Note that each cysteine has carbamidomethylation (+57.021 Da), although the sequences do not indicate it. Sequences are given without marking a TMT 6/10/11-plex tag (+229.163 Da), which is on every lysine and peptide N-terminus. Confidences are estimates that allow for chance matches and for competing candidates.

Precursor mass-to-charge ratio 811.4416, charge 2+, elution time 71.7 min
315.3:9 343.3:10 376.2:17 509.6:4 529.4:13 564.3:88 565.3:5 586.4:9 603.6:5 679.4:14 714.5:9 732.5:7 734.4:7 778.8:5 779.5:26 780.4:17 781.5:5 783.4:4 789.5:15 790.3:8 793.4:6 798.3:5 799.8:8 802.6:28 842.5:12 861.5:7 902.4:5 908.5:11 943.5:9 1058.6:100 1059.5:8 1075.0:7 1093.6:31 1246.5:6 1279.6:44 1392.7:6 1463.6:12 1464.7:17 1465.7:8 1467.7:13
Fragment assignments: {"y1+ +K": 376.2, "y3+ +GM": 564.3, "y4+ +D": 679.4, "y5+ +T": 780.4, "y6+ +Q": 908.5, "y8+ +GQ": 1093.6, "y9+ +W": 1279.6, "b1+ +I": 343.3, "b2+ +W": 529.4, "b3+ +G": 586.4, "b4+ +Q": 714.5, "b5+ +Q": 842.5, "b6+ +T": 943.5, "b7+ +D": 1058.6, "b9+ +GM": 1246.5, "a1+": 315.3, "prec-H2O++": 802.6, "y3+ M+1": 565.3, "y5+ M+1": 781.5, "b7+ M+1": 1059.5}
Best candidate: IWGQQTDGMK
Confidence: 99%
Formula: C66[13C]8H118N16[15N]2O20S | Monoisotopic mass: 1620.8700 Da | Intensity explained: 72% | Backbone bonds with an ion: 8 of 9 | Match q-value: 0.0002 | Protein's organism: Homo sapiens | Observed mass: 1620.869 Da | Stretches of unproven order: G8-M9

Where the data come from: The biological material was derived from Homo sapiens. The sample: fraction: 17. Digest: trypsin. The instrument in this experiment was Orbitrap Fusion Lumos; ions were fragmented by CID. Fragment tolerance: 0.5 m/z.